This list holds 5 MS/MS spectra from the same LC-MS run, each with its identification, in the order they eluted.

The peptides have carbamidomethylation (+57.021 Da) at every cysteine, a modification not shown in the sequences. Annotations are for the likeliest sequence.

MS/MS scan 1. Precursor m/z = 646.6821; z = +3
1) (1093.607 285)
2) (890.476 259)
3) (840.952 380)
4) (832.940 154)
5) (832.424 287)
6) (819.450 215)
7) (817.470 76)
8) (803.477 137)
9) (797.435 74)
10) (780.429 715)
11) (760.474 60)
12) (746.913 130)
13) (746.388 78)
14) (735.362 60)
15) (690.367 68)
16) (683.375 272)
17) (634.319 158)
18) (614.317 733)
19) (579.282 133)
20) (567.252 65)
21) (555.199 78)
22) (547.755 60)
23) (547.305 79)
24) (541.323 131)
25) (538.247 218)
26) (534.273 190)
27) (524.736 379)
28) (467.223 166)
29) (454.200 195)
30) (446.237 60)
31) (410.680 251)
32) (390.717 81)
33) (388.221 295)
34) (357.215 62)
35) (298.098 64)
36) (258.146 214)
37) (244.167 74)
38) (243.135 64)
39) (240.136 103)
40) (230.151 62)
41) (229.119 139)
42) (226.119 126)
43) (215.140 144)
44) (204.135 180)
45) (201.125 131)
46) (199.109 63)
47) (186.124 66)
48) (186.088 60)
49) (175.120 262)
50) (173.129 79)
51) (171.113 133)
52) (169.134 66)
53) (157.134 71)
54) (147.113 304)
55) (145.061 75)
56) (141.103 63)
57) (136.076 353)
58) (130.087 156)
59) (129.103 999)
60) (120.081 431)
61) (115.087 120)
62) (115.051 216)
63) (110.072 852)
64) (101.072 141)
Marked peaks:
129.103: y1-H2O
130.087: y1-NH3
145.061: b2
147.113: y1
186.124: y2-H2O
204.135: y2
230.151: a3
240.136: b3-H2O
258.146: b3
388.221: y4
390.717: y8^2+
683.375: y7
690.367: y13^2+
746.913: y14^2+
780.429: y8
797.435: y15^2+
840.952: y16^2+
Proposed peptides: {"SGISTLERGQ[Deamidated]KPPPTPSGK": "90%", "SGISTLER[Deamidated]GQKPPPTPSGK": "5%"}
PTMs: deamidation on Q10
Precursor mass error: +1.4 ppm
Share of listed intensity explained: 34%

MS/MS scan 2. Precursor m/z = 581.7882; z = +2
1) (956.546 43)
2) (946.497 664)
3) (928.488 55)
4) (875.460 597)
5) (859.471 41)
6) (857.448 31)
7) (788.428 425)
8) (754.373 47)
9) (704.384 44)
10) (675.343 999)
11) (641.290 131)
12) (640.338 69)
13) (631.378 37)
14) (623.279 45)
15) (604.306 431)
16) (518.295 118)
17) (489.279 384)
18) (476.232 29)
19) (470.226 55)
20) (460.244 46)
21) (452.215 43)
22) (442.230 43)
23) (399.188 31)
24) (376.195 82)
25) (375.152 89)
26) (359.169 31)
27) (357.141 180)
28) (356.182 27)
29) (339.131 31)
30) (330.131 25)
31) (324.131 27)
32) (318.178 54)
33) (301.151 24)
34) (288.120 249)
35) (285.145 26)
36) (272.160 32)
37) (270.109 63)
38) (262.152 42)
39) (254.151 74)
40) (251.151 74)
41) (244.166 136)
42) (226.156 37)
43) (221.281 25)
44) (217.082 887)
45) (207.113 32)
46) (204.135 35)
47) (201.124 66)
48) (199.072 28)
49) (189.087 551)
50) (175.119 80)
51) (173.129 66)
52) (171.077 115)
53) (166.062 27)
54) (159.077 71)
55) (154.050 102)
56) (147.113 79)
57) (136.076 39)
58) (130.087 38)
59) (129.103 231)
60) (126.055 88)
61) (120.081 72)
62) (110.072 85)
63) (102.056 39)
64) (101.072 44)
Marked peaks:
102.056: Imm-E
159.077: internal AS
173.129: internal SL-CO
175.119: y1
189.087: a2
199.072: b2-H2O
201.124: internal SL
217.082: b2
254.151: internal ASL-H2O
262.152: y2
270.109: b3-H2O
272.160: internal ASL
288.120: b3
357.141: b4-H2O
359.169: y3-NH3
375.152: b4
376.195: y3
470.226: b5-H2O
489.279: y4
604.306: y5
675.343: y6
788.428: y7
857.448: y8-H2O
875.460: y8
928.488: y9-H2O
946.497: y9
Proposed peptides: {"SEASLADLNSR": "99%"}
PTMs: none
Precursor mass error: -0.6 ppm
Share of listed intensity explained: 74%
Probably co-isolated: IHSSSEIQNNISLNGK/3 at m/z 580.97, with y1 147.113, y2 204.135, b2 251.151, y3 318.178, y5 518.295, y6 631.378, b6 641.290, b7 754.373

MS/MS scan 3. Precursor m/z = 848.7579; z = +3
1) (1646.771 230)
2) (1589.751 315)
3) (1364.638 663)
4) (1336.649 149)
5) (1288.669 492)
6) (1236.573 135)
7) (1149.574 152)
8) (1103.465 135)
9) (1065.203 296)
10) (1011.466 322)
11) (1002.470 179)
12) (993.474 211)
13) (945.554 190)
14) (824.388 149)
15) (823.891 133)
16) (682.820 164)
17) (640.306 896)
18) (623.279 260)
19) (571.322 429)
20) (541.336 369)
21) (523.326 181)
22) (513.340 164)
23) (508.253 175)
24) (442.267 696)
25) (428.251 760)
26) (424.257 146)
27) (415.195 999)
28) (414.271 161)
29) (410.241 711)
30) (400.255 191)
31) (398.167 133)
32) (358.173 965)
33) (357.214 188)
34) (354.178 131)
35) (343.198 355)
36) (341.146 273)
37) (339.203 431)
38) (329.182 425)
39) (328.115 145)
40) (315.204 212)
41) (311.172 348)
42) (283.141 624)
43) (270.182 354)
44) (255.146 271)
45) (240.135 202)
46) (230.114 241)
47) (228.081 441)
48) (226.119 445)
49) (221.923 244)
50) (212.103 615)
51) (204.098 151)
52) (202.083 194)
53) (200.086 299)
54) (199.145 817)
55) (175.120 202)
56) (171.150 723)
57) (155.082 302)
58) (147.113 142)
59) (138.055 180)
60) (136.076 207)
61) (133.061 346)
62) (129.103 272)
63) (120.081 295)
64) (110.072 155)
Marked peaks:
133.061: y1
155.082: internal GP
171.150: a2
199.145: b2
204.098: y2
212.103: internal GPG
226.119: internal PQ
230.114: internal ASA
270.182: b3
283.141: internal PQG
328.115: internal PDD
329.182: internal VASA
339.203: b4-H2O
341.146: y4-NH3
343.198: internal ASAI
354.178: internal PQQ
357.214: b4
358.173: y4
398.167: y5-NH3
400.255: a5
410.241: b5-H2O
415.195: y5
428.251: b5
508.253: internal PQGPGA
513.340: a6
523.326: b6-H2O
541.336: b6
623.279: y7-NH3
640.306: y7
993.474: y10
1002.470: y19^2+
1149.574: y11
Proposed peptides: {"VVASAIPDDQGWGVRPQQPQGPGAN": "99%"}
PTMs: none
Precursor mass error: +0.1 ppm
Share of listed intensity explained: 60%

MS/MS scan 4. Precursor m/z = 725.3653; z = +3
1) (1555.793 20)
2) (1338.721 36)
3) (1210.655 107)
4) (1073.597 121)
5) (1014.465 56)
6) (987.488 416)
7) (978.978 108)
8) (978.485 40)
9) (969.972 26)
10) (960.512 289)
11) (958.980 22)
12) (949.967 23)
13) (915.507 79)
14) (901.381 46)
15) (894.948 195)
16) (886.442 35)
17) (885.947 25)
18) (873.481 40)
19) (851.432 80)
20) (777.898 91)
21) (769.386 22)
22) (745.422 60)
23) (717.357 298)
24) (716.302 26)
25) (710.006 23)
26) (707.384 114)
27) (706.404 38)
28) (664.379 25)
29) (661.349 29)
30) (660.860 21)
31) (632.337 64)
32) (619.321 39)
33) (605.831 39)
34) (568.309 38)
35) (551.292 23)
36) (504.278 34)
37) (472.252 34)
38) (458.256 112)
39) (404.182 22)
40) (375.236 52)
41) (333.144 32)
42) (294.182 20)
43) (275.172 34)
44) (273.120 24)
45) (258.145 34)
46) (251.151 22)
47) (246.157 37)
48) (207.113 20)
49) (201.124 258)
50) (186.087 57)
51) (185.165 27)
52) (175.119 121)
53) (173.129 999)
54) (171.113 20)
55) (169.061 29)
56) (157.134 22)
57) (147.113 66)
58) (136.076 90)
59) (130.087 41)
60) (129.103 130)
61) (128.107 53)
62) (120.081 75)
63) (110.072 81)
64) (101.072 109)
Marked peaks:
101.072: Imm-Q
110.072: Imm-H
120.081: Imm-F
173.129: a2
175.119: y1
186.087: internal GQ
201.124: b2
251.151: internal HI
258.145: b3
273.120: internal GQS
375.236: y3
504.278: y4
605.831: y10^2+
632.337: y5
660.860: y11-H2O^2+
661.349: y11-NH3^2+
745.422: y6
769.386: y13-NH3^2+
777.898: y13^2+
851.432: y14^2+
873.481: y7
885.947: y15-H2O^2+
886.442: y15-NH3^2+
894.948: y15^2+
949.967: y16-H2O^2+
958.980: y16^2+
960.512: y8
978.485: y17-H2O^2+
978.978: y17-NH3^2+
987.488: y17^2+
1073.597: y9
1210.655: y10
1338.721: y11
Proposed peptides: {"TVGQSFSEQHISQLQESIR": "99%"}
PTMs: none
Precursor mass error: -1.1 ppm
Share of listed intensity explained: 69%

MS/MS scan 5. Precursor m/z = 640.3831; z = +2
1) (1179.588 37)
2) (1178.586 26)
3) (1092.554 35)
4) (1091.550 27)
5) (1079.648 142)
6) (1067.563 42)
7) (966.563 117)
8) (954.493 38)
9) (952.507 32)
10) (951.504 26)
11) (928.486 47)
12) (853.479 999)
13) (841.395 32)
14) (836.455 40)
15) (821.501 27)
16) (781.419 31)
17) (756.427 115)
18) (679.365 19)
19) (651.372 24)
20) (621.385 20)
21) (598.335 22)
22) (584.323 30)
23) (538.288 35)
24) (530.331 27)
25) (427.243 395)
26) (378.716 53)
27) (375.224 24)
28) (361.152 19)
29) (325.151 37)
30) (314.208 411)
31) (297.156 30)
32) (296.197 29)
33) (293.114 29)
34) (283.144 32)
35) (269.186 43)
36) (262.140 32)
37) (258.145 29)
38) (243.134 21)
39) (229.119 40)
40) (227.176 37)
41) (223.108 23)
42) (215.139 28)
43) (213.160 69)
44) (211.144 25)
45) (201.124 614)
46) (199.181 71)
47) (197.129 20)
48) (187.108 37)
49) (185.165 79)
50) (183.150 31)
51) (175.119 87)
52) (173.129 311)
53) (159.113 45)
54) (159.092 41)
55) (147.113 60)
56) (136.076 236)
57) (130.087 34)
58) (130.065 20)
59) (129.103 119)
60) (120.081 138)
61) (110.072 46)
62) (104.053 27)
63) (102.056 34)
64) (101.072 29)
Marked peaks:
102.056: Imm-E
173.129: a2
175.119: y1
183.150: internal LP-CO
185.165: internal VL-CO
199.181: internal LL-CO
201.124: b2
211.144: internal LP
213.160: internal VL
215.139: internal EL-CO
227.176: internal LL
243.134: internal EL
296.197: b3-H2O
314.208: b3
378.716: y6^2+
427.243: y7^2+
530.331: y4
679.365: internal PPEELL
756.427: y6
836.455: y7-NH3
853.479: y7
966.563: y8
1079.648: y9
Proposed peptides: {"TVLLPPEELLR": "99%"}
PTMs: none
Precursor mass error: -2.4 ppm
Share of listed intensity explained: 69%

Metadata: The sample is from Homo sapiens. Conditions of this sample: material: bladder tissue; method: LC-MS/MS, Q Exactive HF. The fragmentation method was HCD.